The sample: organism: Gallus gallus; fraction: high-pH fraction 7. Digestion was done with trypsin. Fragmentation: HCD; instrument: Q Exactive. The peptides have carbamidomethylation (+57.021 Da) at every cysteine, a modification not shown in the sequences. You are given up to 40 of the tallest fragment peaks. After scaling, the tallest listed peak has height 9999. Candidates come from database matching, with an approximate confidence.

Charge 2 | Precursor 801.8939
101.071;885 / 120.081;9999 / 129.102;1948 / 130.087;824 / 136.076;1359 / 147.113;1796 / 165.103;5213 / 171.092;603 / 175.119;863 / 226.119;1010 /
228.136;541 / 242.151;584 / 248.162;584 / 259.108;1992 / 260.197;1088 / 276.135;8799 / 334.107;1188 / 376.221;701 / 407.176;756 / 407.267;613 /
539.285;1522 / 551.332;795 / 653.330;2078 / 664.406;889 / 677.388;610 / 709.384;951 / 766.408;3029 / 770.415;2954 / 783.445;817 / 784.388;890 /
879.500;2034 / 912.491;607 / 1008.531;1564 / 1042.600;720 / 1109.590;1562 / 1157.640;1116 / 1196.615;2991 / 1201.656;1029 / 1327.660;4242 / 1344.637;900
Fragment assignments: y1 +K 147.113 | y2 +T 248.162 | y3 +Q 376.221 | y4 +Y 539.285 | y5 +N 653.330 | y6 +L 766.408 | y7 +I 879.500 | y8 +E 1008.531 | y9 +T 1109.590 | y10 +S 1196.615 | y11 +M 1327.660 | b2 +FQ 276.135 | b3 +M 407.176 | y1-H2O 129.102 | y1-NH3 130.087 | b2-NH3 259.108 | internal-LN 228.136 | imm(Q) 101.071 | imm(F) 120.081 | imm(Y) 136.076
Ranked matches:
  FQMSTEILNYQTK (99%)
Modifications: none; Chemical formula: C71H111N17O23S; Monoisotopic mass: 1601.7759 Da; Matched intensity: 68%; Observed mass: 1601.773 Da
Probable co-eluting peptide: GEM(+15.99)LDLQHGSLFLK [z=2] - y2 260.197 | b3 334.107 | y3 407.267 | y6 664.406 | y10 1157.640 | b12 1344.637